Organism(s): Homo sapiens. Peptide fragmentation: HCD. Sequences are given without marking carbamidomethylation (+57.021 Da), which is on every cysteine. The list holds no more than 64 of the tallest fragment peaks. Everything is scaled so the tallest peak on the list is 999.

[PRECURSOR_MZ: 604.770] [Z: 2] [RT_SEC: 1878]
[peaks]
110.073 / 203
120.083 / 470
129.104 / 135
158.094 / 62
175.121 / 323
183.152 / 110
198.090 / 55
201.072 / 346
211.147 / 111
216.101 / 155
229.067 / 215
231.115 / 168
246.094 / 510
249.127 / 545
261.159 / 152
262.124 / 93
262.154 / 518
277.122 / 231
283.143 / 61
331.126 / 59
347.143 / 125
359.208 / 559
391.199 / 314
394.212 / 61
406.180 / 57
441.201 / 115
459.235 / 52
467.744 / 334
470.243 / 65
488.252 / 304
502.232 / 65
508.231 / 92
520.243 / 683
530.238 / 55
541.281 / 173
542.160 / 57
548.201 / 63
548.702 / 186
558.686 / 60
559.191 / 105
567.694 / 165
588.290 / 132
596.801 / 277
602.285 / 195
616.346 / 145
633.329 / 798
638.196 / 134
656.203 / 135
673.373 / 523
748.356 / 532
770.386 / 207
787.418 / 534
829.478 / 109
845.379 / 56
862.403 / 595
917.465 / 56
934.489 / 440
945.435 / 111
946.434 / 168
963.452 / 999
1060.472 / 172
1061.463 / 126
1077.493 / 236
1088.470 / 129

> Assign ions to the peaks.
{"175.12": "y1 +R", "262.15": "y2 +S", "391.20": "y3 +E", "520.24": "y4 +E", "633.33": "y5 +L", "748.36": "y6 +D", "862.40": "y7 +N", "963.45": "y8 +T", "1077.49": "y9 +N", "246.09": "b2 +MN", "347.14": "b3 +T", "158.09": "y1-NH3", "502.23": "y4-H2O", "845.38": "y7-NH3", "945.44": "y8-H2O", "1060.47": "y9-NH3", "229.07": "b2-NH3", "559.19": "b5-NH3", "198.09": "internal-NT-H2O", "216.10": "internal-NT"}

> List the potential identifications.
MNTNDLEESR
Confidence: 0.99

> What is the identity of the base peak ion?
The peak at m/z 963.452 is the ion y8, which here means the last 8 residues (TNDLEESR), charge 1+.

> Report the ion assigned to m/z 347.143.
The annotation at m/z 347.143 is b3, which stands for the first 3 residues (MNT), charge 1+.

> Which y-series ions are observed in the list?
y1, y2, y3, y4, y5, y6, y7, y8 and y9.